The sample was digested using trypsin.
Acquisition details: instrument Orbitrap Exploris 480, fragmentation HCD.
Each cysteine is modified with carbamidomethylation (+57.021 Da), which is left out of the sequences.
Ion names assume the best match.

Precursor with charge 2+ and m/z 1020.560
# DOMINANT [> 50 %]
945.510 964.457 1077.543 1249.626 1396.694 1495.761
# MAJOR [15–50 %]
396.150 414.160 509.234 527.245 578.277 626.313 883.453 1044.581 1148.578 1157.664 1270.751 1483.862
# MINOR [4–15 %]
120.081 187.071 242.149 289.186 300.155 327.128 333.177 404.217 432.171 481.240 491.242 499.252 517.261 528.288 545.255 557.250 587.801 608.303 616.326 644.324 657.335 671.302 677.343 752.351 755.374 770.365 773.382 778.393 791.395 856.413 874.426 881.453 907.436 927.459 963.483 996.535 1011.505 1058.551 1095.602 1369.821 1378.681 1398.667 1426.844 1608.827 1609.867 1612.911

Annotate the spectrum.
- 289.186: y3
- 945.510: y9
- 1044.581: y10
- 1157.664: y11
- 1270.751: y12
- 1369.821: y13
- 1426.844: y14
- 1483.862: y15
- 1612.911: y16
- 187.071: b2
- 300.155: b3
- 557.250: b5
- 671.302: b7
- 770.365: b8
- 883.453: b9
- 996.535: b10
- 1095.602: b11
- 752.351: b8-18
- 242.149: internal AVA
- 657.335: internal PQNFAV
- 120.081: Imm-F

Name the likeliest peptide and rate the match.
* GELQEGGVLIVPQNFAVAAK, 99%

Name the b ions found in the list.
b2, b3, b5, b7, b8, b9, b10 and b11.

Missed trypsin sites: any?
It has none.